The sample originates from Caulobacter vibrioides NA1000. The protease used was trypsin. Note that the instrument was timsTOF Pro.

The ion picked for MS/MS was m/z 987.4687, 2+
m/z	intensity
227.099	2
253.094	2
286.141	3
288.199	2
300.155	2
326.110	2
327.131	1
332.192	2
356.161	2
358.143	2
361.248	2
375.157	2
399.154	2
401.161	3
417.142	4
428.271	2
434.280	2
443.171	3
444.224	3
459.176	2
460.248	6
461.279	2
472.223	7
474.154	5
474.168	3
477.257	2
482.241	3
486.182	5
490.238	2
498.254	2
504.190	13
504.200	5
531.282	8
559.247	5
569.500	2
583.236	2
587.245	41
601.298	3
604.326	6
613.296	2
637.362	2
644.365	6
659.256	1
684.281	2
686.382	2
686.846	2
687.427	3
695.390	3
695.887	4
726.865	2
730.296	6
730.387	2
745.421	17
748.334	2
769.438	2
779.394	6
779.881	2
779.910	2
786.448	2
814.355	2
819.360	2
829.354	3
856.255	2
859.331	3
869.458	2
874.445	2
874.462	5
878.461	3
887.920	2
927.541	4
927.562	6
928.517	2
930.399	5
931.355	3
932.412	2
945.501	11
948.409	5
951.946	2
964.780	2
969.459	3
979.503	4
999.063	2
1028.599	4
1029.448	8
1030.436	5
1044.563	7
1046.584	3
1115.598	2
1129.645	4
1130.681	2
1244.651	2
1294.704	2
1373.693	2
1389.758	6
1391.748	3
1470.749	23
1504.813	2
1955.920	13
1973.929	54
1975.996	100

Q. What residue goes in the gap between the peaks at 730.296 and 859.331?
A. The residue mass of glutamate (E) is 129.043, which matches the gap of 129.035.

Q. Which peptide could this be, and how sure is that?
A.
#1 AESESPEEAVAETLAGDLR 99%

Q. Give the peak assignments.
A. 288.199 is y2 | 460.248 is y4 | 531.282 is y5 | 644.365 is y6 | 745.421 is y7 | 874.462 is y8 | 945.501 is y9 | 1044.563 is y10 | 1115.598 is y11 | 1244.651 is y12 | 1373.693 is y13 | 1470.749 is y14 | 779.394 is y15²⁺ | 951.946 is y18²⁺ | 504.190 is b5 | 730.296 is b7 | 859.331 is b8 | 1029.448 is b10 | 726.865 is y14-H2O²⁺ | 399.154 is b4-H2O | 486.182 is b5-H2O | 583.236 is b6-H2O | 1973.929 is parent | 286.141 is int(GDL) | 300.155 is int(EAV)

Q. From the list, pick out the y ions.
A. y2, y4, y5, y6, y7, y8, y9, y10, y11, y12, y13, y14, y15 and y18.

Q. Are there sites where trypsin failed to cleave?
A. There are none.

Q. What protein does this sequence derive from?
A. Tetratricopeptide repeat family protein (CCNA_00141, A0A0H3C4K3), residues 58 to 76.